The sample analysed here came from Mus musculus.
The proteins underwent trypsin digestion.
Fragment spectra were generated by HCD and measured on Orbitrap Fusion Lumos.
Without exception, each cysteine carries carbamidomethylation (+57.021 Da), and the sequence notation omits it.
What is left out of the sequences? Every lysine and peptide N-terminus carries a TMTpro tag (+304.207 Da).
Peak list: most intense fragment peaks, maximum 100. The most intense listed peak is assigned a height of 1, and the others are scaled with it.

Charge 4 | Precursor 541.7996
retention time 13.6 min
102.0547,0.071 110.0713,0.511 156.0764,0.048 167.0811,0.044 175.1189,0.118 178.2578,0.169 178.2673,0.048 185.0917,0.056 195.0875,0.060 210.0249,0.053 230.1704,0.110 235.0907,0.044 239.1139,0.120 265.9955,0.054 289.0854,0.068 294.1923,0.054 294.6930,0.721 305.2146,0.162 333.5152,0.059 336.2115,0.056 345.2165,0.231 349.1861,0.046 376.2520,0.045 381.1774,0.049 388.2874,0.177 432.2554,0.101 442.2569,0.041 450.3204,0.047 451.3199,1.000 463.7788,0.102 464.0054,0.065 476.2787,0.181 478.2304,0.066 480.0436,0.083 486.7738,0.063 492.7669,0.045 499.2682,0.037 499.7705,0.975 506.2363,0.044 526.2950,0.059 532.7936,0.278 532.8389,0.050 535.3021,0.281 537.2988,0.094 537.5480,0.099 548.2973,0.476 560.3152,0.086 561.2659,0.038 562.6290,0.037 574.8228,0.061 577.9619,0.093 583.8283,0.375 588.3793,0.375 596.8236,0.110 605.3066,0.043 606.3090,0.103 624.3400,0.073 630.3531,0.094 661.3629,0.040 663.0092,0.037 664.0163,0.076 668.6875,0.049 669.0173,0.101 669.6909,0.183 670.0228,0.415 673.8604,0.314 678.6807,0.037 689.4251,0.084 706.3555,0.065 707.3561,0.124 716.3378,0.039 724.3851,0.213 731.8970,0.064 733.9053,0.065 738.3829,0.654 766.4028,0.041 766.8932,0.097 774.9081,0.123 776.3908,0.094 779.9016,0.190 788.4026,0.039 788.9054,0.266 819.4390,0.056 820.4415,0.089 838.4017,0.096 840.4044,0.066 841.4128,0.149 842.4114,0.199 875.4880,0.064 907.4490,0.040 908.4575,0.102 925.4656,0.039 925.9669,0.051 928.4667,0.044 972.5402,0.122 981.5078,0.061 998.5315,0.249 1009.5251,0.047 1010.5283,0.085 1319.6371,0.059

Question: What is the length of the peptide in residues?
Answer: The peptide has 16 residues.

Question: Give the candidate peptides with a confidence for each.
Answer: GGGPGPRDPPPGETHK 99%

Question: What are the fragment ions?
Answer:
  102.0547 imm(E)
  110.0713 imm(H)
  239.1139 TH internal
  294.6930 y2++
  305.2146 intact tag
  336.2115 y3-H2O++
  345.2165 y3++
  349.1861 PPPG internal
  381.1774 PPGE internal
  442.2569 b7++
  451.3199 y1+
  476.2787 b3+
  478.2304 PPPGE internal
  486.7738 y6++
  499.7705 b8++
  526.2950 y7-H2O++
  535.3021 y7++
  537.2988 parent-H2O++++
  537.5480 parent-NH3++++
  548.2973 b9++
  574.8228 y8-H2O++
  583.8283 y8++
  588.3793 y2+
  596.8236 b10++
  630.3531 b5+
  673.8604 b12++
  689.4251 y3+
  738.3829 b13++
  779.9016 b14-H2O++
  788.9054 b14++
  875.4880 y5+
  972.5402 y6+
  981.5078 b8-NH3+
  998.5315 b8+